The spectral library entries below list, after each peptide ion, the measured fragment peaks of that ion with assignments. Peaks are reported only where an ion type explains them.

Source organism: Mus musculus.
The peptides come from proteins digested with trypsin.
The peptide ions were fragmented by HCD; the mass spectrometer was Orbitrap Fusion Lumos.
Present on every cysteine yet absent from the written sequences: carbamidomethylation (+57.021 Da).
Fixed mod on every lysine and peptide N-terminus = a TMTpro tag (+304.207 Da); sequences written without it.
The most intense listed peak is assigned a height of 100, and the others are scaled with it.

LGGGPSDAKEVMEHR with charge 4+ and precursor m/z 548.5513
102.055 5 immonium E
110.071 10 immonium H
175.119 17 y1
282.109 8 internal PSD-18
300.119 10 internal PSD
305.215 30 cleaved tag
312.178 24 y2
390.304 6 a1
418.299 21 b1
441.220 5 y3
475.321 17 b2
504.347 6 a3
532.342 34 b3
534.945 4 y11^3
561.369 11 a4
562.353 6 internal KE
572.261 31 y4
589.363 100 b4
616.841 17 y7^2
619.376 5 internal DAK
633.387 4 internal AKE
652.361 13 y8^2
671.330 17 y5
696.411 4 b9^2
706.408 4 internal SDAK
709.872 14 y9^2
744.382 4 y10-18^2
748.412 4 internal DAKE
753.388 20 y10^2
760.929 9 b10^2
782.360 4 y6-18
800.372 15 y6
888.473 7 b7
Confidence: confident, 99%

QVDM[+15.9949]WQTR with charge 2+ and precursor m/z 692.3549
158.092 2 y1-17
159.091 4 immonium W
175.119 10 y1
259.140 4 y2-17
305.216 6 cleaved tag
405.278 2 a1
433.274 8 b1
504.348 3 a2
532.343 5 b2
573.280 3 y4-17
590.307 3 y4
619.377 5 a3
647.369 15 b3
660.356 100 precursor-64^2
673.342 27 y5-64
730.406 4 b4-64
737.344 4 y5
788.371 3 y6-64
794.403 4 b4
887.437 4 y7-64
916.485 2 b5-64
1044.539 2 b6-64
1090.540 4 b6-18
Confidence: confident, 99%

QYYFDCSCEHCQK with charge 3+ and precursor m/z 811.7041
110.071 100 immonium H
120.081 17 immonium F
136.076 34 immonium Y
249.098 14 internal EH-18
267.108 9 internal EH
289.098 10 internal CQ
298.097 16 internal HC
305.214 38 cleaved tag
433.273 49 b1
451.320 43 y1
562.353 12 y2-17
568.342 12 a2
579.378 31 y2
596.335 45 b2
731.407 14 a3
739.411 51 y3
759.401 44 b3
876.468 16 y4
1021.495 36 b5
Confidence: confident, 99%

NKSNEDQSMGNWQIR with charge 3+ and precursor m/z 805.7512
158.092 6 y1-17
159.091 13 immonium W
175.119 47 y1
271.177 6 y2-17
305.215 22 cleaved tag
419.258 8 b1
591.341 10 b5^2
602.339 13 y4
648.856 35 b6^2
699.359 8 y5-17
712.885 12 b7^2
756.401 14 b8^2
773.401 26 y6
799.746 11 precursor-18^3
800.074 20 precursor-17^3
904.447 12 y7
907.450 23 b11^2
991.482 27 y8
998.996 11 y14^2
1056.018 8 b13-17^2
1102.509 25 y9-17
1119.536 100 y9
1234.569 25 y10
1363.598 10 y11
1477.648 8 y12
1564.673 11 y13
Confidence: confident, 99%